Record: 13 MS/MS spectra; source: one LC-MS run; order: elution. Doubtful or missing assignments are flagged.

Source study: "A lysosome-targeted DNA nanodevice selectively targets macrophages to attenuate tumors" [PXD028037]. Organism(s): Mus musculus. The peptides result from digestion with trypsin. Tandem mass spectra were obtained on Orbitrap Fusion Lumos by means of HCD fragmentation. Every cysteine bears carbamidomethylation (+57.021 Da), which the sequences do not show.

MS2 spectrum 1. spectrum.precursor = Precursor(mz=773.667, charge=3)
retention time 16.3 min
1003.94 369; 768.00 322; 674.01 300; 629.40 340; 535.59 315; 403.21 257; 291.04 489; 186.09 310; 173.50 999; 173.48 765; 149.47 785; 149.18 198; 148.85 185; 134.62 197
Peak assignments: b_2 at 186.09; y_5 at 629.40; precursor-NH3 3+ at 768.00
Possible peptides:
1. ANEEDEQEEGGDGASGDPKKEK | 60%
Neutral mass: 2317.979 Da

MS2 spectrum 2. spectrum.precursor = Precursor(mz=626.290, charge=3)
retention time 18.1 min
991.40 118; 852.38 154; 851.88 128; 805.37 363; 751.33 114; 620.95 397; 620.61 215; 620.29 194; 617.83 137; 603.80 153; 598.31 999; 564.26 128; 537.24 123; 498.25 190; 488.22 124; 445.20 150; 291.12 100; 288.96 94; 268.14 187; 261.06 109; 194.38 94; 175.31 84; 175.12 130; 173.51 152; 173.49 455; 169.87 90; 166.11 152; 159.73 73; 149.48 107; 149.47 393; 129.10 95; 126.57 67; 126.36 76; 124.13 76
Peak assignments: y_2 2+ at 166.11; y_1 at 175.12; b_2 at 268.14; b_8 2+ at 488.22; y_13 3+ at 537.24; precursor-H2O 3+ at 620.29; precursor-NH3 3+ at 620.61; precursor-NH3 3+ M+1 at 620.95; b_6 at 751.33; y_6 at 805.37; b_14 2+ at 851.88; b_14 2+ M+1 at 852.38
Possible peptides:
1. [Gln->pyro-Glu]-QRPQEEHSPEESERR | 90%
Mods: cyclisation to pyroglutamate on the N-terminus | Molecular formula: C75H117N27O30 | Protein: Large ribosomal subunit protein mL40 (Mrpl40, Q9Z2Q5) | Location: 100-114 | Neutral mass: 1875.848 Da

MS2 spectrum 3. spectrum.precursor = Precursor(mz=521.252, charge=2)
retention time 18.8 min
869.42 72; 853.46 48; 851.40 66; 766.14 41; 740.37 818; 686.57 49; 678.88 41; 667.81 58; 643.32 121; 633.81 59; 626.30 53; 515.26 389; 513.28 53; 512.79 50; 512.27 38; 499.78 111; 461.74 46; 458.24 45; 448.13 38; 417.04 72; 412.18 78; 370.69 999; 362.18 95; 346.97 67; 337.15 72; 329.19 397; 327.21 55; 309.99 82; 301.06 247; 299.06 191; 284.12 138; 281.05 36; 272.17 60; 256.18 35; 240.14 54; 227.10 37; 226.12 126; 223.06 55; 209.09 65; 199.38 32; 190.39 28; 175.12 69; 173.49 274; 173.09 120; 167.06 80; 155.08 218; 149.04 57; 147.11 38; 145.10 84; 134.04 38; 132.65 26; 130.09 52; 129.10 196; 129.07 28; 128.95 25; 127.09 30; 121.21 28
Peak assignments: a_2 at 145.10; b_2-H2O at 155.08; b_2 at 173.09; y_1 at 175.12; int EP-H2O at 209.09; int PQ at 226.12; int EP at 227.10; b_3-H2O at 284.12; y_3 at 329.19; y_7-NH3 2+ at 362.18; y_7 2+ at 370.69; int EPQG at 412.18; y_4 at 458.24; y_5 at 515.26; y_6-NH3 at 626.30; y_6 at 643.32; y_7 at 740.37; y_8-H2O at 851.40; y_8 at 869.42
Possible peptides:
1. ATEPQGEPGR | 99%
Mods: none | Molecular formula: C42H68N14O17 | Protein: Rab11 family-interacting protein 5 (Rab11fip5, Q6ZQ33) | Location: 714-723 | Neutral mass: 1040.489 Da

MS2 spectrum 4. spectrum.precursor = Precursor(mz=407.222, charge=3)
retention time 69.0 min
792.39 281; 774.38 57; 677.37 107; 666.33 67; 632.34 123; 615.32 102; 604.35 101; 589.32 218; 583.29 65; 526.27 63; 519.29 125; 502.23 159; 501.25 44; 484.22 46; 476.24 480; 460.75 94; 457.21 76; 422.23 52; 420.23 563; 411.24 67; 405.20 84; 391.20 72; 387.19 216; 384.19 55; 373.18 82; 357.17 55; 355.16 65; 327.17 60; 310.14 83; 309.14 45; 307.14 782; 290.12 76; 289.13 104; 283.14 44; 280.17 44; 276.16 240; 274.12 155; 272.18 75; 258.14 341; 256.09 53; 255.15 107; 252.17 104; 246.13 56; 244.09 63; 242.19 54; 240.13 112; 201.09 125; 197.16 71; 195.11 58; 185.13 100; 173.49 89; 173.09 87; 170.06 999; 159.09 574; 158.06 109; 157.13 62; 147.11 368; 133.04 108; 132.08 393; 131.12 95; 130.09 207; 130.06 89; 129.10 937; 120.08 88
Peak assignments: y_1-H2O at 129.10; y_1-NH3 at 130.09; imm C(cam) at 133.04; y_1 at 147.11; imm W at 159.09; int GTV-H2O at 240.13; int GTV at 258.14; a_2 at 272.18; y_2-H2O at 289.13; y_2-NH3 at 290.12; y_2 at 307.14; b_3-NH3 at 411.24; y_3 at 420.23; y_8 2+ at 460.75; y_4 at 519.29; b_4-NH3 at 526.27; b_5-NH3 at 583.29; y_6 at 677.37; y_7-H2O at 774.38; y_7 at 792.39
Possible peptides:
1. WLKDGTVLCK | 99%
Mods: only the fixed ones | Molecular formula: C55H90N14O15S | Protein: Transgelin-2 (Tagln2, Q9WVA4) | Location: 55-64 | Neutral mass: 1218.644 Da

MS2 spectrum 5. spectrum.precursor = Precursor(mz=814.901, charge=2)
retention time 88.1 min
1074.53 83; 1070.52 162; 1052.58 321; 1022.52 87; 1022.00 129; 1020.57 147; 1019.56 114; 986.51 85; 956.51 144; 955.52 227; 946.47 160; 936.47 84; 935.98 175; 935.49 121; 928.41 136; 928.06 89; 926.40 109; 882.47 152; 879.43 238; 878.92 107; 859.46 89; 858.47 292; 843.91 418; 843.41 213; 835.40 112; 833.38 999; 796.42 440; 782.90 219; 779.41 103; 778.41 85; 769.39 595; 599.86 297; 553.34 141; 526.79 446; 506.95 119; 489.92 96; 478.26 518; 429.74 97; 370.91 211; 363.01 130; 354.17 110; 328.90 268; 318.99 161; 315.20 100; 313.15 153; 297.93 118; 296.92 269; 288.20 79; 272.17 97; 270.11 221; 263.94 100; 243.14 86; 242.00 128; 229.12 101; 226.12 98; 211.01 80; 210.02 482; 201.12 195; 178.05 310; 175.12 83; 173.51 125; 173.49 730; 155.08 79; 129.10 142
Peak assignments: y_1 at 175.12; b_3 at 354.17; y_7-CH4SO at 769.39; b_7-H2O at 778.41; precursor-CH4SO 2+ at 782.90; b_7 at 796.42; y_7 at 833.38; y_8-CH4SO at 882.47; y_8 at 946.47; b_9 at 1022.52
Possible peptides:
1. [Gln->pyro-Glu]-QLESNKIPEVDM[Oxidation]AR | 90%
Mods: cyclisation to pyroglutamate on the N-terminus and oxidation on M12 | Molecular formula: C68H113N19O25S | Protein: Prosaposin (Psap, Q61207) | Location: 152-165 | Neutral mass: 1627.787 Da

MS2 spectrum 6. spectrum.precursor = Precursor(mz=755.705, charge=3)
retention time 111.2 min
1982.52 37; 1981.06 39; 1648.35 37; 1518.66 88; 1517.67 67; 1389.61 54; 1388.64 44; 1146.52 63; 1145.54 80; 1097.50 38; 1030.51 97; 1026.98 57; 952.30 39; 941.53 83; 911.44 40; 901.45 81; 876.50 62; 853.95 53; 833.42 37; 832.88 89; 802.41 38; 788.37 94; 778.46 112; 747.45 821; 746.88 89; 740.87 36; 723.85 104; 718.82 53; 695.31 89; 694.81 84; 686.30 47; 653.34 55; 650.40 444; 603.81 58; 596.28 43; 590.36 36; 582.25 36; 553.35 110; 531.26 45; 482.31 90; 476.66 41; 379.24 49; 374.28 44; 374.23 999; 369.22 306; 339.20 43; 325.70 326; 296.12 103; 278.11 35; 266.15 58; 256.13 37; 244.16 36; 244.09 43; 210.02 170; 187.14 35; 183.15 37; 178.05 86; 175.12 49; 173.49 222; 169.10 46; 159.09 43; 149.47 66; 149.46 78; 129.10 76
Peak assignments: y_1-H2O at 129.10; y_3 2+ at 187.14; y_7 2+ at 374.23; y_7 at 747.45; y_8 at 876.50; b_12 at 1389.61; b_13 at 1518.66
Possible peptides:
1. MEPQDSSLEICVESLSSLLK | 60%
Neutral mass: 2264.093 Da

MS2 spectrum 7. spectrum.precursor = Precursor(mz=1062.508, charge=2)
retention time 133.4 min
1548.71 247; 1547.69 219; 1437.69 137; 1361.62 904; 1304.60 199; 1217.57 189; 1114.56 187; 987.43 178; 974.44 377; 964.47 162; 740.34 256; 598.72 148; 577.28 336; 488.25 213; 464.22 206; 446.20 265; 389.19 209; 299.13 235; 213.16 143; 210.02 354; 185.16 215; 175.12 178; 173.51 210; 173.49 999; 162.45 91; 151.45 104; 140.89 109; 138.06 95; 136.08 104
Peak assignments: imm Y at 136.08; y_1 at 175.12; y_5 at 577.28; y_6 at 740.34; b_11 at 964.47; y_8 at 974.44; y_11 at 1217.57; y_12 at 1304.60; y_13 at 1361.62; y_15 at 1547.69
Possible peptides:
1. ISGTAFSVGSGSVYAYGVMDR | 90%
Mods: none | Molecular formula: C93H142N24O31S | Protein: Proteasome subunit beta type-5 (Psmb5, O55234) | Location: 180-200 | Neutral mass: 2123.001 Da

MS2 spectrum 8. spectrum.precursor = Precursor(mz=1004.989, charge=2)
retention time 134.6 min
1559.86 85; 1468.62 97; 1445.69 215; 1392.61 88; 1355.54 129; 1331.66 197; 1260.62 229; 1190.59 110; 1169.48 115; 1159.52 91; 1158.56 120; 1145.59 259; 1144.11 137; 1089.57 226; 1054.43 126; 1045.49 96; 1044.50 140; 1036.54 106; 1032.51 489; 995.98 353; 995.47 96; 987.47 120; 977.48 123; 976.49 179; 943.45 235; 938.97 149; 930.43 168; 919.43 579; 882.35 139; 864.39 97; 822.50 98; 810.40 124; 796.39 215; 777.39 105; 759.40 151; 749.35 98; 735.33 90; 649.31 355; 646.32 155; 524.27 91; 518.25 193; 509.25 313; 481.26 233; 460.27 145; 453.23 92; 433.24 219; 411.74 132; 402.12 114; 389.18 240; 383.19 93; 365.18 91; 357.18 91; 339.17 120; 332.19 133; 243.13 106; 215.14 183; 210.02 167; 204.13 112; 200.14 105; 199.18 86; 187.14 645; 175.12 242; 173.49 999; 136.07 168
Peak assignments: imm Y at 136.07; y_1 at 175.12; a_2 at 215.14; b_2 at 243.13; int QEV-H2O at 339.17; int QEV at 357.18; b_4-H2O at 383.19; y_4 at 518.25; y_5 at 646.32; b_7 at 749.35; y_6 at 759.40; y_13-NH3 2+ at 796.39; y_7 at 919.43; precursor-H2O 2+ at 995.98; y_8 at 1032.51; y_9 at 1145.59; y_10 at 1260.62; y_11 at 1331.66; y_12 at 1445.69
Possible peptides:
1. ELTGYNADLICLQEVDR | 99%
Mods: only the fixed ones | Molecular formula: C85H137N23O31S | Protein: 2',5'-phosphodiesterase 12 (Pde12, Q3TIU4) | Location: 337-353 | Neutral mass: 2007.963 Da

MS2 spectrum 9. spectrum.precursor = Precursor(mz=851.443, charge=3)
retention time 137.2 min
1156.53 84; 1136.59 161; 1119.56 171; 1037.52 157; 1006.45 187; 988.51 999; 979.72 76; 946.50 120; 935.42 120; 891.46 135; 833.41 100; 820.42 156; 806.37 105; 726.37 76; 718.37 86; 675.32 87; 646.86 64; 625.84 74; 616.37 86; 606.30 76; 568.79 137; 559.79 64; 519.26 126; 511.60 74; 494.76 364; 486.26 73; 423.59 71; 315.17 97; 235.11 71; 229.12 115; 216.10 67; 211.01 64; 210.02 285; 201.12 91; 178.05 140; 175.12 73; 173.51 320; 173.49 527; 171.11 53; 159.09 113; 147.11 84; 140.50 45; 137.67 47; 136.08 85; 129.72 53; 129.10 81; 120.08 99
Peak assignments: int AV at 171.11; y_1 at 175.12; int TV at 201.12; b_2 at 216.10; int DI at 229.12; b_3 at 315.17; y_9 2+ at 494.76; b_9 2+ at 519.26; b_10-H2O 2+ at 559.79; b_10 2+ at 568.79; b_13 2+ at 726.37; y_7 at 820.42; y_8 at 891.46; y_9 at 988.51; b_9 at 1037.52; b_10-NH3 at 1119.56; b_10 at 1136.59
Possible peptides:
1. NTVLCQHLAVLSDIPASEQLTSR | 90%
Mods: only the fixed ones | Molecular formula: C108H182N32O37S | Protein: HAUS augmin-like complex subunit 3 (Haus3, Q8QZX2) | Location: 416-438 | Neutral mass: 2551.307 Da

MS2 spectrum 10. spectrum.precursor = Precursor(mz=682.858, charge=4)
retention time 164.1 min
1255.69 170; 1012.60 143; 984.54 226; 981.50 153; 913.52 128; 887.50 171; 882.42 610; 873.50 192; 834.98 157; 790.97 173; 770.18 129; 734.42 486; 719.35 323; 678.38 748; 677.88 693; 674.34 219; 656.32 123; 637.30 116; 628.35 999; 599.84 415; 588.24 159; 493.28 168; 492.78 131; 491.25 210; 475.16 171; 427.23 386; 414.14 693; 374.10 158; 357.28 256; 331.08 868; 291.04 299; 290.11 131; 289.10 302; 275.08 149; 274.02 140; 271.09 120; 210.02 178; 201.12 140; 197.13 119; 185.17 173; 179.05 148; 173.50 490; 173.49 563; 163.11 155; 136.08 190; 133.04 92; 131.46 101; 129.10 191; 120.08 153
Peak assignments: y_1-H2O at 129.10; imm C(cam) at 133.04; b_3 at 275.08; b_5 at 475.16; b_6 at 588.24; y_10 2+ at 599.84; y_11 2+ at 628.35; y_12 2+ at 677.88; y_12 2+ M+1 at 678.38; y_13 2+ at 734.42; y_14 2+ at 790.97; y_7 at 873.50; y_17 2+ at 913.52; y_8-H2O at 984.54; y_11 at 1255.69
Possible peptides:
1. GGCEAIVDTGTSLLVGPVEEVKELQK | 90%
Mods: only the fixed ones | Molecular formula: C117H198N30O42S | Neutral mass: 2727.403 Da

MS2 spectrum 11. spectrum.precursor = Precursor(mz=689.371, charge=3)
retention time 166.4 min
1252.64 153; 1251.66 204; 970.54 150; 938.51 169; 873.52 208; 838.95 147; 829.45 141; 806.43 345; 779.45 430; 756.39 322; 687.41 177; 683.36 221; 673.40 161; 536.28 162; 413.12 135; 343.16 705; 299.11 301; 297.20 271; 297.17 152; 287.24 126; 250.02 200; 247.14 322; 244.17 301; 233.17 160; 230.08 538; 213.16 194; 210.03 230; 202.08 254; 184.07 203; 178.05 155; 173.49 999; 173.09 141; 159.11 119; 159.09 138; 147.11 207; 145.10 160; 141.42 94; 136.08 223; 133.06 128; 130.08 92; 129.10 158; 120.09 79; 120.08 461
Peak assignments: imm F at 120.08; y_1-H2O at 129.10; y_1-NH3 at 130.08; imm Y at 136.08; y_1 at 147.11; a_2 at 202.08; b_2 at 230.08; y_2 at 244.17; b_3 at 343.16; precursor-H2O 3+ at 683.36; y_13 2+ at 756.39; y_6 at 779.45; y_11 at 1251.66
Possible peptides:
1. NDLIVFLADQSAPYFKPK | 90%
Mods: none | Molecular formula: C98H148N22O27 | Protein: T-cell immunomodulatory protein (Itfg1, Q99KW9) | Location: 70-87 | Neutral mass: 2065.091 Da

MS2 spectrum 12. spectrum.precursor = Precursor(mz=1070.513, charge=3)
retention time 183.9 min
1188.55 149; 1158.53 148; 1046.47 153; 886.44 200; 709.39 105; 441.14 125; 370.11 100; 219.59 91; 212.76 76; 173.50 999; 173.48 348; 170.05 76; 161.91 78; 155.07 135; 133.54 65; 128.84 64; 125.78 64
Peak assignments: b_7 at 709.39; y_7 at 886.44; y_8 at 1046.47; y_10 at 1188.55
Possible peptides:
1. [Gln->pyro-Glu]-QLISGNLDAPEGGLDAIM[Oxidation]QVAACPEEIGWR | 60%
Neutral mass: 3208.517 Da

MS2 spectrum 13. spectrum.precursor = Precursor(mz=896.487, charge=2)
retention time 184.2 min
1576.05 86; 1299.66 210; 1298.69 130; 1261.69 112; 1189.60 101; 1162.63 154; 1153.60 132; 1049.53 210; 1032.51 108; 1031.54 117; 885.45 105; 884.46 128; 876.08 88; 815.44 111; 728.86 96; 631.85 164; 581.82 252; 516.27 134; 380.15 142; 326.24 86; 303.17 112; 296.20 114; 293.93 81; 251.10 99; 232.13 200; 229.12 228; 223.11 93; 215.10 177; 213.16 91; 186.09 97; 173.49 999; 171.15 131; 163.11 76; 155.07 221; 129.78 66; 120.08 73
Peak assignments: imm F at 120.08; b_2 at 213.16; y_2-NH3 at 215.10; y_2 at 232.13; y_3 at 303.17; b_7 at 815.44; b_8-H2O at 884.46; b_8-NH3 at 885.45; b_9-H2O at 1031.54; b_9-NH3 at 1032.51; b_9 at 1049.53; b_10 at 1162.63; b_11 at 1261.69
Possible peptides:
1. VLFNNNLSFIVVEANV | 90%
Mods: none | Molecular formula: C83H130N20O24 | Protein: Histamine N-methyltransferase (Hnmt, Q91VF2) | Location: 280-295 | Neutral mass: 1790.959 Da